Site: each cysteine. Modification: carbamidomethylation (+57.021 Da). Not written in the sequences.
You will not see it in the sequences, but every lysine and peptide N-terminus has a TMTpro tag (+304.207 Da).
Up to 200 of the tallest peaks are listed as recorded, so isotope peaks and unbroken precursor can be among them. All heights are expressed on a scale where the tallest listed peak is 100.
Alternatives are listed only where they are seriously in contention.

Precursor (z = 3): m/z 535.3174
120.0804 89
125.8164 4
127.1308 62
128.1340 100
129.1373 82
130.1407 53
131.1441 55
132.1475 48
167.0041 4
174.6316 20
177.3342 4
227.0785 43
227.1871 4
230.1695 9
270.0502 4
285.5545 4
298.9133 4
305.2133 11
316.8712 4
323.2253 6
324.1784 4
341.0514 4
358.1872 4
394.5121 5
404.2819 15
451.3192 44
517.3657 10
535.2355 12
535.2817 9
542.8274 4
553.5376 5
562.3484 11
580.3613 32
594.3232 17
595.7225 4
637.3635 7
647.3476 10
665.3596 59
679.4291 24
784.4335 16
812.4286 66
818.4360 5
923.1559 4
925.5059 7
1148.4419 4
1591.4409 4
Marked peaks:
451.3192,y1 +K
580.3613,y2 +E
679.4291,y3 +V
594.3232,b3 +GMT
665.3596,b4 +A
812.4286,b5 +F
925.5059,b6 +I
562.3484,y2-H2O
647.3476,b4-H2O
637.3635,a4
784.4335,a5
120.0804,immonium F
305.2133,whole tag
127.1308,reporter ion
128.1340,reporter ion
129.1373,reporter ion
130.1407,reporter ion
131.1441,reporter ion
132.1475,reporter ion
Matches:
#1 GMTAFIVEK (prob. 99%)
Modified residues: only the fixed ones; Theoretical neutral mass: 1602.9300 Da; Precursor mass error: +0.2 ppm; Matched intensity: 80%; Cleavages seen: 6 of 8

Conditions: Cleavage enzyme: trypsin. MS instrument: Orbitrap Exploris 480. Multiply charged fragments may be listed at their singly charged m/z, since the data were charge-deconvoluted.